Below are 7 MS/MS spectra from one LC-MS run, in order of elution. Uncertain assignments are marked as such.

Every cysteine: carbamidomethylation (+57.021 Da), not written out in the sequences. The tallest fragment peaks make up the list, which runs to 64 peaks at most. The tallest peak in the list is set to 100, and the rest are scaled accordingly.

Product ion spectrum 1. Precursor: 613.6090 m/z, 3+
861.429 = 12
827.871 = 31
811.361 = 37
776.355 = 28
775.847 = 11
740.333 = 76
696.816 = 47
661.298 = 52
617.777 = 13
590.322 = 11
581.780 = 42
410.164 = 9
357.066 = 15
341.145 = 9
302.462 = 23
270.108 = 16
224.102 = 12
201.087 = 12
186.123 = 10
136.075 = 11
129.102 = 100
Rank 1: ESAASASNTSECNRPTR at M+1 (0.90)
Modified residues: only the fixed ones
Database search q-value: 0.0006
Residues whose order the peaks leave open: E1-S2, N8-R17
Assigned peaks:
b(3)-H2O: 270.108
b(4)-H2O: 341.145
y(10)(2+): 617.777
y(11)(2+): 661.298
y(12)(2+): 696.816
y(13)(2+): 740.333
y(14)(2+): 775.847
y(14)(2+) 13C: 776.355
y(15)(2+): 811.361

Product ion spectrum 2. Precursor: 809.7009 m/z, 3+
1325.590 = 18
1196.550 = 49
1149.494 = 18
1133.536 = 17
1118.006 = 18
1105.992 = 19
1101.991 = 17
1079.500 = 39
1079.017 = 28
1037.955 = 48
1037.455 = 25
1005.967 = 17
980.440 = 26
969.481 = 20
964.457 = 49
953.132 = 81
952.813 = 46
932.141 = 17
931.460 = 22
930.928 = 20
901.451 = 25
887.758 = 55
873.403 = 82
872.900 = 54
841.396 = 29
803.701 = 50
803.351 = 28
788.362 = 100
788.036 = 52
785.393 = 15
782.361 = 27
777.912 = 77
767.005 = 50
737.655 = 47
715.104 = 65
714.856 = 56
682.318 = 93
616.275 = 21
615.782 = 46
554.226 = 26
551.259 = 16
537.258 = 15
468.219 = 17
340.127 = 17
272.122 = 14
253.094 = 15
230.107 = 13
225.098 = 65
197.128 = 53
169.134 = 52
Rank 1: KSHDVDGPQHEYM[Oxidation]TGDRFYK at M+1 (0.90)
Modified residues: oxidation on M13
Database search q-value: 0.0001
Species: Nasonia vitripennis
Residues whose order the peaks leave open: V5-D6, G7-Q9, Y12-T14, G15-K20
Assigned peaks:
internal SHD: 340.127
b(4): 468.219
b(10)(2+): 551.259
b(11)(2+): 615.782
b(6): 682.318
y(18)(3+): 737.655
y(6): 785.393
precursor-CH4SO(3+): 788.036
precursor-H2O(3+): 803.351
precursor-NH3(3+): 803.701
y(14)(2+): 872.900
y(14)(2+) 13C: 873.403
b(9): 964.457
y(8)-CH4SO: 969.481
y(17)(2+): 1037.455
y(17)(2+) 13C: 1037.955
y(18)(2+): 1105.992
y(19)(2+): 1149.494
y(9): 1196.550
y(10): 1325.590

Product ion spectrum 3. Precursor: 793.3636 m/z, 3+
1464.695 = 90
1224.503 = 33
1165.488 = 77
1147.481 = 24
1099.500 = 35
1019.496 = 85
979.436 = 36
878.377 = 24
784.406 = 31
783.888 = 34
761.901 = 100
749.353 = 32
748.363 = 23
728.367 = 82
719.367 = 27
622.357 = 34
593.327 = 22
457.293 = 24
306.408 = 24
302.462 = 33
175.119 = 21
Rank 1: GAGGKELNNEEIDATEEDDRSK at M+1 (0.60)
Assigned peaks:
y(6): 749.353
y(7): 878.377
y(8): 979.436
b(11): 1099.500
y(10)-H2O: 1147.481
y(10): 1165.488

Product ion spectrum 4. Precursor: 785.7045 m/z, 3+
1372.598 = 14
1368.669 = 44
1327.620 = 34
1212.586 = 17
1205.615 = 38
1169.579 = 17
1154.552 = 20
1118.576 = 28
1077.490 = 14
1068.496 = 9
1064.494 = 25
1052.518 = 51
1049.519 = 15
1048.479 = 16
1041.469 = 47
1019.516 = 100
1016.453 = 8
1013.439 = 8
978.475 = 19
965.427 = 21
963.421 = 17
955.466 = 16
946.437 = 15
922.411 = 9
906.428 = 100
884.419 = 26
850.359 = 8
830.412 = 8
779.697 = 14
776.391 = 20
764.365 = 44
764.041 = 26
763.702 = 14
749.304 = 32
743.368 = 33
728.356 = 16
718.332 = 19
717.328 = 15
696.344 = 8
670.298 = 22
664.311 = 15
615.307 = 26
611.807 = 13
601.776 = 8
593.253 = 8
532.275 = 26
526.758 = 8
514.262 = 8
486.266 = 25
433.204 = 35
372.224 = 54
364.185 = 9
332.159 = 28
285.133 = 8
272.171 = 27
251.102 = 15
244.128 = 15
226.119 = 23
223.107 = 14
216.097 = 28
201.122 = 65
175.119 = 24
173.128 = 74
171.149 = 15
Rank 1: YGDKEVTGDVHLTW[Oxidation]NSEFNK (0.35)
Assigned peaks:
y(2)-NH3: 244.128
b(5): 593.253
precursor-H2O(3+): 779.697
y(7)-H2O: 922.411
b(9): 965.427
y(8): 1041.469
b(10): 1064.494
y(9): 1154.552

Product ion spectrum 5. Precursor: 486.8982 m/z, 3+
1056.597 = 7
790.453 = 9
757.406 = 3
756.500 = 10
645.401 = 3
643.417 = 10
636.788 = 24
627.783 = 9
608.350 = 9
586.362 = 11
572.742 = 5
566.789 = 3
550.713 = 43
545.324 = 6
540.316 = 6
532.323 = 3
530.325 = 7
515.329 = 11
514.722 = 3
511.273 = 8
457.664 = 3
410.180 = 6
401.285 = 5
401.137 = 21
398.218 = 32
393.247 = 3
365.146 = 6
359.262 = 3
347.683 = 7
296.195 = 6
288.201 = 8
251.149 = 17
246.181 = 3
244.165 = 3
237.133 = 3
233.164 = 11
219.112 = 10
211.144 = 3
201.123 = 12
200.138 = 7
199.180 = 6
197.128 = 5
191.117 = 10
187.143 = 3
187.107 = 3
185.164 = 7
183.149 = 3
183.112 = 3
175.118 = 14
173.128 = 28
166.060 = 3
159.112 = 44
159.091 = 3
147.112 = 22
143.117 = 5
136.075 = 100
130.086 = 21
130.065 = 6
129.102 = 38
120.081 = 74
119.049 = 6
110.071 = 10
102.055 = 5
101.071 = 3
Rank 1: SVFENADLADIVK with a calcium ion in place of two protons (+37.947 Da) (unlocalised) (0.40)
Assigned peaks:
immonium F: 120.081
y(1)-H2O: 129.102
y(1)-NH3: 130.086
y(1): 147.112
a(2): 159.112
b(2): 187.107
y(2): 246.181
y(3): 359.262
y(5): 545.324
y(11)-H2O(2+): 627.783
y(11)(2+): 636.788

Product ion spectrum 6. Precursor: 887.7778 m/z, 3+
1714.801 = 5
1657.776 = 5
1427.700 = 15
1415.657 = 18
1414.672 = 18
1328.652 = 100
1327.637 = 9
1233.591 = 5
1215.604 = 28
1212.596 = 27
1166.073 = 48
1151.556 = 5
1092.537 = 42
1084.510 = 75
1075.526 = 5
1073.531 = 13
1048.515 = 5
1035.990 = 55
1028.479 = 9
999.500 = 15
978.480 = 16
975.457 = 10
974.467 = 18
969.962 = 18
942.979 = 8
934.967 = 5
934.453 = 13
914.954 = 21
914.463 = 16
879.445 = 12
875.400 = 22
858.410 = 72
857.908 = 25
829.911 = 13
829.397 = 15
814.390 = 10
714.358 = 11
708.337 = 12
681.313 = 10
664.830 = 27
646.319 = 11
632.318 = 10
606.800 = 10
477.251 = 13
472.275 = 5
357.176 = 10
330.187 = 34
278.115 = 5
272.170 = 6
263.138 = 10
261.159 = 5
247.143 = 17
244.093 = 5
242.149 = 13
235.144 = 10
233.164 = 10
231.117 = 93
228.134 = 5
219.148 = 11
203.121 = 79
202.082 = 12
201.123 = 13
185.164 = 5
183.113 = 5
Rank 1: MVVFLDQLSNVSDKPEPECISPR at M+1 (0.99)
Modified residues: only the fixed ones
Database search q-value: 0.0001
Species: Nasonia vitripennis
Residues whose order the peaks leave open: M1-V2, N10-V11, P15-E16, P17-E18, C19-I20, P22-R23
Assigned peaks:
internal LS-H2O: 183.113
internal LS: 201.123
internal SN: 202.082
a(2): 203.121
internal VF-CO: 219.148
y(4)-NH3(2+): 228.134
b(2): 231.117
internal FL-CO: 233.164
internal QL: 242.149
internal DQ: 244.093
internal VF: 247.143
internal FL: 261.159
y(2): 272.170
b(3): 330.187
internal LDQ: 357.176
b(4): 477.251
y(10)(2+): 606.800
y(5): 632.318
y(14)(2+): 814.390
y(15)(2+): 857.908
y(7): 858.410
y(16)(2+): 914.463
y(17)-NH3(2+): 969.962
y(17)(2+): 978.480
y(18)(2+): 1035.990
y(9): 1084.510
y(19)(2+): 1092.537
b(20)(2+): 1151.556
y(20)(2+): 1166.073
y(10): 1212.596
y(21)(2+): 1215.604
y(11): 1327.637
y(12): 1414.672
y(15): 1714.801

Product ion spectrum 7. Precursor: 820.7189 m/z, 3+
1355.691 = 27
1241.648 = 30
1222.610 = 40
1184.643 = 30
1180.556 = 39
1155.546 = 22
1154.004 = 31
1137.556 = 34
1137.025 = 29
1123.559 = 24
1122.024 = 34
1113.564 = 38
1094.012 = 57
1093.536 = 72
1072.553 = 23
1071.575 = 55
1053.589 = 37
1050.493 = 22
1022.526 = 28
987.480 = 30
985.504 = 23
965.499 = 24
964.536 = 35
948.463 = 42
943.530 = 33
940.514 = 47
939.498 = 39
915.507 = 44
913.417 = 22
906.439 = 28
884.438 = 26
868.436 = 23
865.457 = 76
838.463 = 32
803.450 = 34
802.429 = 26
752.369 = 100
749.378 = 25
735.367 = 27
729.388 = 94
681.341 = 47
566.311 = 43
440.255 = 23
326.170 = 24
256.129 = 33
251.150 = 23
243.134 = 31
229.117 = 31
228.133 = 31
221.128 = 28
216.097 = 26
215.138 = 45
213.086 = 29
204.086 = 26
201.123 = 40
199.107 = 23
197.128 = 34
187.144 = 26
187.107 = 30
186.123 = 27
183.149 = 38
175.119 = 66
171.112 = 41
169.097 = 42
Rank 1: VSSPDYTN[Deamidated]MNKEEVLADFMLR (0.50); or VSSPDYTNMN[Deamidated]KEEVLADFMLR (0.35)
Assigned peaks (best match):
b(2)-H2O: 169.097
y(1): 175.119
b(2): 187.107
b(3)-H2O: 256.129
y(4): 566.311
y(5): 681.341
y(6): 752.369
y(7): 865.457
y(15)(2+): 906.439
y(8): 964.536
y(18)(2+): 1094.012
y(10): 1222.610

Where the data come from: This sample is of Nasonia vitripennis origin. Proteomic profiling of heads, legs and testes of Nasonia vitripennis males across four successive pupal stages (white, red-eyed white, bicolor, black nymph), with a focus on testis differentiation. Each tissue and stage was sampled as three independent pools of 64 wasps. Protease used: trypsin. The peptides were measured on Q Exactive HF.